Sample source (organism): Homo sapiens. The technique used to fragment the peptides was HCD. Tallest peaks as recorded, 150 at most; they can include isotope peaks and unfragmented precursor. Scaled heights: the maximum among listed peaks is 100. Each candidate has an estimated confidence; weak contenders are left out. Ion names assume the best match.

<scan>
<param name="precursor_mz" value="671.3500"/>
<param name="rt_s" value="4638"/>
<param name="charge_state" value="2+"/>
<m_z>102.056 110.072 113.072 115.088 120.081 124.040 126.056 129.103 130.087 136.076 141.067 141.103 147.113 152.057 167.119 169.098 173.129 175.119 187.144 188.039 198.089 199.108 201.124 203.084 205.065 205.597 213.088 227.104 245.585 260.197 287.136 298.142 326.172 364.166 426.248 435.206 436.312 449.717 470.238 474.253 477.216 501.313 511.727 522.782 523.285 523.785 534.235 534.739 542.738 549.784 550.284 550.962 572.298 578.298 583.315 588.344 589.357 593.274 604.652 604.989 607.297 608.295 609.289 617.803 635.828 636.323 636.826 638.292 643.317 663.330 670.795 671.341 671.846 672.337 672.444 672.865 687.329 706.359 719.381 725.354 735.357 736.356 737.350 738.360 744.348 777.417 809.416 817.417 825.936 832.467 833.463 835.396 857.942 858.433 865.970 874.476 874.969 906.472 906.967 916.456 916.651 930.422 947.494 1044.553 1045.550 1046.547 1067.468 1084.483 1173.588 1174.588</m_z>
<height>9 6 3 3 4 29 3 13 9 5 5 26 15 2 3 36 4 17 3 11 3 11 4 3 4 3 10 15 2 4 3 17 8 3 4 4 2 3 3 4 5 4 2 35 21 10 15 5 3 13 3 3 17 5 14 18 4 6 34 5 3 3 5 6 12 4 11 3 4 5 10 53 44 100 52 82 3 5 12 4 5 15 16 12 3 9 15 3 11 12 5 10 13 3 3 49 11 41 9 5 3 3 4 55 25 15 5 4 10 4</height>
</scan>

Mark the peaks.
y(1) at 147.113 | y(4) at 501.313 | y(5) at 588.344 | y(6) at 719.381 | y(7) at 832.467 | y(8) at 947.494 | y(8)^2 at 474.253 | y(9) at 1044.553 | y(9)^2 at 522.782 | y(10) at 1173.588 | y(11)^2 at 635.828 | b(2) at 169.098 | b(3) at 298.142 | y(1)-18 at 129.103 | y(1)-17 at 130.087 | y(10)-18^2 at 578.298 | a(2) at 141.103 | precursor^2 at 671.341 | PDL internal at 326.172 | Imm-E at 102.056 | y(9)^2 13C at 523.285 | y(9)^2 13C2 at 523.785 | precursor^2 13C at 671.846 | y(7) 13C at 833.463 | y(9) 13C at 1045.550 | y(9) 13C2 at 1046.547 | y(10) 13C at 1174.588

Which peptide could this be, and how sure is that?
APEPDLMSPTRK
Match confidence: 99%
Other candidates: none

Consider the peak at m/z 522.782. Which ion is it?
That peak, m/z 522.782, is y(9)^2: the last 9 residues (PDLMSPTRK), charge 2+.